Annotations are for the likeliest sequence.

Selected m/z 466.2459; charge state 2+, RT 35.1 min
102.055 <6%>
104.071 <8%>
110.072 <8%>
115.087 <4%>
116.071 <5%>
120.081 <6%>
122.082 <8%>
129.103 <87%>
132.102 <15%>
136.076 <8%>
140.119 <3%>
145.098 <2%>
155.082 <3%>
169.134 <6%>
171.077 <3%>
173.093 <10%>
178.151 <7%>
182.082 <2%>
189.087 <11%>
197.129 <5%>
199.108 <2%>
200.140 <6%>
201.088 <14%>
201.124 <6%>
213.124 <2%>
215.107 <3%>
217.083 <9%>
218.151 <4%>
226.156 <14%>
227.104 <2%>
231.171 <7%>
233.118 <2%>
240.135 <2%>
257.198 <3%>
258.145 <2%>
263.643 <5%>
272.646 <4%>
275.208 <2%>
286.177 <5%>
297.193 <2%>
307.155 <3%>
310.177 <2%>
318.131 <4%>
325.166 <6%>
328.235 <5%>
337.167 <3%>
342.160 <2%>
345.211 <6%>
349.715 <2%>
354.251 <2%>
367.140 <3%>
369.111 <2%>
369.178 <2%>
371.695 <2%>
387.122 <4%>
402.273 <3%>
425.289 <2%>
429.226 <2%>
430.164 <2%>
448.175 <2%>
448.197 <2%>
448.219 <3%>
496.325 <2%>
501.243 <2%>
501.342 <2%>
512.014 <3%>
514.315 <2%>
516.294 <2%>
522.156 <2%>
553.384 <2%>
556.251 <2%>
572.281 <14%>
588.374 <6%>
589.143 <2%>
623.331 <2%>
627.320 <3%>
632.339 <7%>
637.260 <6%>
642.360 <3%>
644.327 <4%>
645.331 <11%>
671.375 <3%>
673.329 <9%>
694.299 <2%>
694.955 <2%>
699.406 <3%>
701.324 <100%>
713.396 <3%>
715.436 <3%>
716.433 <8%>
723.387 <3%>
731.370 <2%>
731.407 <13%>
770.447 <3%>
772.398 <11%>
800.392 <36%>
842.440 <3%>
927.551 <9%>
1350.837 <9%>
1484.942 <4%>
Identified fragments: y1+ +L = 132.102, y2+ +V = 231.171, b2+ +SE = 217.083, b4+ +RQ = 501.243, b5+ +A = 572.281, b6+ +E = 701.324, b7+ +V = 800.392, b6-H2O++ = 342.160, a2+ = 189.087, a6+ = 673.329, a7+ = 772.398, imm E = 102.055
Leading candidate: SERQAEVL - strong
Modifications: none; Elemental formula: C38H66N12O15; Precursor error: +0.2 ppm; Bonds covered: 5 of 7; Observed mass: 930.477 Da

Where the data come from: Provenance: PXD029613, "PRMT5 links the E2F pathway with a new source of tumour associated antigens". Derived from Homo sapiens. The sample: strain: HCT116; material: colon cancer cells. Proteolytic digestion was not part of the sample preparation. Instrument of acquisition: Orbitrap Fusion Lumos.